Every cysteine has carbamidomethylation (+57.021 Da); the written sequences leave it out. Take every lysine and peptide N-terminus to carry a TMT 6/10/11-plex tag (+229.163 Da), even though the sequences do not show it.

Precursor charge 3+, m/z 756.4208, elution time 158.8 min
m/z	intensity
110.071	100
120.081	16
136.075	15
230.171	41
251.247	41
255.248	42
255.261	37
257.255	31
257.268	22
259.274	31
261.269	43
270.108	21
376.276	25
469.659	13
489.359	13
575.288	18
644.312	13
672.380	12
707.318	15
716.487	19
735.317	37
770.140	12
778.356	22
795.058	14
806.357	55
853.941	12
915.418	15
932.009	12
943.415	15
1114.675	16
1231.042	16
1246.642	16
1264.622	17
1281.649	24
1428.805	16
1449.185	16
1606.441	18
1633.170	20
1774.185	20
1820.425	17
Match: DTECAHLPGDLLNLIK - 90%
Mass error: +0.4 ppm | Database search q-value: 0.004 | Protein: lysophospholipase (MGAL_10B092304A, A0A8B6H9N0) | Measured neutral mass: 2266.241 Da | Residues the ladder does not order: D1-E3, L7-L12, N13-L14
Ion assignments:
- y1, 376.276
- y2, 489.359
- y4, 716.487
- b3, 575.288
- b4, 735.317
- b5, 806.357
- b6, 943.415
- a5, 778.356
- a6, 915.418
- internal PGD, 270.108
- imm H, 110.071
- intact tag, 230.171

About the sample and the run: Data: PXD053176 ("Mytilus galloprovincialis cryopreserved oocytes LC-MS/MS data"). Species: Mytilus galloprovincialis. Sample conditions: material: oocytes; multiplexed conditions: seawater control, DMSO 1.5 M, ethylene glycol 1.5 M, each cryoprotectant with flash freezing or monitored slow freezing; fraction: 5. Protease: trypsin. The peptides were measured on LTQ Orbitrap Elite.